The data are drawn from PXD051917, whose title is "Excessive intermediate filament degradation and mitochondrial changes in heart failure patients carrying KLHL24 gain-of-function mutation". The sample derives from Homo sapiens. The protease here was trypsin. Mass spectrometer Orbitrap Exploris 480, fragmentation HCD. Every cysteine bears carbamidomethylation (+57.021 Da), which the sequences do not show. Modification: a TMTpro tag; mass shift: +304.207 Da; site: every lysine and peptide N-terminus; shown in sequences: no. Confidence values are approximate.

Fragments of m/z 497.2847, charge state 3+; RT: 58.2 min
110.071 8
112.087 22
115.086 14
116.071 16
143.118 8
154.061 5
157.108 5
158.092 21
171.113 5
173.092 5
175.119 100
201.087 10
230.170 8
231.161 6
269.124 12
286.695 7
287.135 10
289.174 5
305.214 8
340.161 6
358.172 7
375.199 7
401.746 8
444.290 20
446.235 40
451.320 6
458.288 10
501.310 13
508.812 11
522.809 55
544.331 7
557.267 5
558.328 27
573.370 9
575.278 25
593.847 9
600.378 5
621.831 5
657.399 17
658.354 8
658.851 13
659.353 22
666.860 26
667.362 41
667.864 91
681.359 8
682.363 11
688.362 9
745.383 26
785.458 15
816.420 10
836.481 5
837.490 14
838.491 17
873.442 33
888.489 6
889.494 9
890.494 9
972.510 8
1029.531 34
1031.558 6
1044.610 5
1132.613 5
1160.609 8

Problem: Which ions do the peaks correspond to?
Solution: 175.119 (y1+ +R), 375.199 (y3+ +AE), 446.235 (y4+ +A), 575.278 (y5+ +E), 688.362 (y6+ +L), 745.383 (y7+ +G), 816.420 (y8+ +A), 873.442 (y9+ +G), 972.510 (y10+ +V), 1029.531 (y11+ +G), 231.161 (b1++ +R), 401.746 (b6++), 458.288 (b7++ +L), 1044.610 (b8+ +E), 522.809 (b8++), 558.328 (b9++ +A), 593.847 (b10++ +A), 157.108 (y1-H2O+), 158.092 (y1-NH3+), 287.135 (y2-NH3+), 358.172 (y3-NH3+), 557.267 (y5-H2O+), 501.310 (b2-NH3+), 600.378 (b3-NH3+), 657.399 (b4-NH3+), 785.458 (b6-NH3+), 143.118 (int GL-CO), 171.113 (int GL), 173.092 (int EA-CO), 201.087 (int EA), 112.087 (imm. R-NH3), 305.214 (tag ion)

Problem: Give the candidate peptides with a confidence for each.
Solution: RGVGAGLEAAER
P(correct): 0.99

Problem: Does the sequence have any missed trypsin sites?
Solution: No cut occurred after R1, so the count is 1.

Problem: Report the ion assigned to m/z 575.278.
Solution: For m/z 575.278, the assignment is y5+: the last 5 residues (EAAER), charge 1+.

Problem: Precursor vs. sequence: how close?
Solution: The theoretical value, m/z 497.2851, yields a relative error of -0.7 ppm.

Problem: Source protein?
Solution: Huntingtin-interacting protein 1 (HIP1, O00291), residues 22 to 33.